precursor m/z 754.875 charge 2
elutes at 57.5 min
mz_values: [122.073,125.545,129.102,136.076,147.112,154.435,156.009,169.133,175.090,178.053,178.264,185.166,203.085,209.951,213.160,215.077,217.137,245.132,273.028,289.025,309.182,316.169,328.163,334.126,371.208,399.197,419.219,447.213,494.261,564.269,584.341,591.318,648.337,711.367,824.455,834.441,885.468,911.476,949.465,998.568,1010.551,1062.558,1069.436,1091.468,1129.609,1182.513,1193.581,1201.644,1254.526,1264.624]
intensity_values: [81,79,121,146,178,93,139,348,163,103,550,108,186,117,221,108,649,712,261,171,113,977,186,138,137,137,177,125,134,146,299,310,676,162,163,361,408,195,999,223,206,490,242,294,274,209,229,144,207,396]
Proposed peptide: LMAMIDSVGPM(ox)TVK, very strong, 99%
Chemical formula: C64H113N15O20S3; Theoretical neutral mass: 1507.7448 Da; Share of listed intensity explained: 57%; Bond coverage: 9 of 13; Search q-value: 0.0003; From protein: Testis-expressed protein 101 (Tex101, Q9JMI7); Organism: Mus musculus; Residues whose order the peaks leave open: L1-M2, S7-V8, M11-V13
Peak assignments:
  129.102 y1-H2O
  147.112 y1
  175.090 int(MA-CO)
  203.085 int(MA)
  217.137 a2
  245.132 b2
  316.169 b3
  334.126 int(MAM)
  447.213 b4
  494.261 y4
  584.341 y6-CH4SO
  591.318 y5
  648.337 y6
  834.441 y8
  885.468 y9-CH4SO
  949.465 y9
  1062.558 y10
  1193.581 y11
  1264.624 y12

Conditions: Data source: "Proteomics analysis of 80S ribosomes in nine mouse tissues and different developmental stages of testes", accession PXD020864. Sample origin: Mus musculus. Sample details: material: testis; time: adult; extract: 80S ribosome (monosome) proteins. Protease: trypsin. Instrument and fragmentation method: Orbitrap Fusion Lumos, HCD.